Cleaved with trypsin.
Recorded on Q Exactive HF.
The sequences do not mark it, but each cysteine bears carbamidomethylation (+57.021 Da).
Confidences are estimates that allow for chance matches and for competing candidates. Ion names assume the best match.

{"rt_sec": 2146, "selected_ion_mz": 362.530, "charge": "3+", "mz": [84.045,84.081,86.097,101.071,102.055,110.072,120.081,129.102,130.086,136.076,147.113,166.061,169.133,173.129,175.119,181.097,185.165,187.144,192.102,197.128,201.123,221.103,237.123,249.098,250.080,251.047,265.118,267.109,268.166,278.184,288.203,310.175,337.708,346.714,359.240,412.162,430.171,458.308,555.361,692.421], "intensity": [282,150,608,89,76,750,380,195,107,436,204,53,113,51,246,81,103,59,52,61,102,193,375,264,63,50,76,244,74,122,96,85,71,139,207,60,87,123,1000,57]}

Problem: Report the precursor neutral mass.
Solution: 1084.568 Da, where the mass equals 3 times (m/z − 1.00728).

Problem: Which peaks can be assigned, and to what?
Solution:
175.119: y1 +R
288.203: y2 +L
359.240: y3 +A
458.308: y4 +V
555.361: y5 +P
278.184: y5 2+
692.421: y6 +H
346.714: y6 2+
265.118: b2 +TY
237.123: a2
169.133: internal PV-CO
197.128: internal PV
249.098: internal EH-H2O
267.109: internal EH
268.166: internal PVA
412.162: internal YEH-H2O
430.171: internal YEH
84.045: imm(E-H2O)
86.097: imm(L/I)
102.055: imm(E)
110.072: imm(H)
136.076: imm(Y)

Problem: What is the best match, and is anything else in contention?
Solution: TYEHPVALR - confident